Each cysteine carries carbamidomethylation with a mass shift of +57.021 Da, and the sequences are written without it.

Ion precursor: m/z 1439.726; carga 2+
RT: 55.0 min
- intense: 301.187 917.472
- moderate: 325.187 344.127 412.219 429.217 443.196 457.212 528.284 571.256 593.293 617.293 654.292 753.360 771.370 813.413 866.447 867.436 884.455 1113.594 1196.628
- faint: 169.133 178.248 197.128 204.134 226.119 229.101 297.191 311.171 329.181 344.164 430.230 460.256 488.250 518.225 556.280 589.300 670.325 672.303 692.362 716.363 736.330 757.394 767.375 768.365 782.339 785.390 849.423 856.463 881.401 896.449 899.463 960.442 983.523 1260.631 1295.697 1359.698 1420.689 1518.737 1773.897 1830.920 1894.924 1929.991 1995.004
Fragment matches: 204.13 (y(2)); 301.19 (y(3)); 430.23 (y(4)); 593.29 (y(5)); 692.36 (y(6)); 917.47 (y(9)); 1113.59 (y(11)); 1260.63 (y(12)); 1359.70 (y(13)); 1894.92 (y(18)); 197.13 (b(2)); 443.20 (b(4)); 556.28 (b(5)); 670.33 (b(6)); 771.37 (b(7)); 884.46 (b(8)); 983.52 (b(9)); 412.22 (y(4)-H2O); 899.46 (y(9)-H2O); 1196.63 (y(12)-CH4SO); 1295.70 (y(13)-CH4SO); 1773.90 (y(17)-CH4SO); 1830.92 (y(18)-CH4SO); 1929.99 (y(19)-CH4SO); 753.36 (b(7)-H2O); 866.45 (b(8)-H2O); 867.44 (b(8)-NH3); 169.13 (a(2)); 528.28 (a(5)); 856.46 (a(8)); 226.12 (PGA internal); 229.10 (PM internal); 311.17 (INT-H2O internal); 325.19 (VPGA internal); 329.18 (INT internal); 344.13 (PMD internal); 344.16 (VM[+15.9949]P internal); 457.21 (PMDI internal); 488.25 (PGAVY internal); 571.26 (PMDIN internal); 617.29 (PGAVYE internal); 672.30 (PMDINT internal)
Candidate peptides:
* VPMDINTIVGTYDVVM[+15.9949]PVPGAVYEPGK isolated at M+1 (0.90)
Chemical formula: C130H205N29O40S2 | Monoisotopic mass: 2876.4340 Da | Share of listed intensity explained: 82% | Bonds covered: 16 of 26 | Observed mass: 2877.437 Da (M+1 peak) | Residues whose order the peaks leave open: V1-P2, M3-D4, G10-V14, P17-V18, P19-A21, G26-K27

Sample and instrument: Sample from Prevotella intermedia ATCC 25611 = DSM 20706. Conditions of this sample: strain: ATCC 25611. Protein cleavage by trypsin. The mass spectrometer was Orbitrap Fusion Lumos.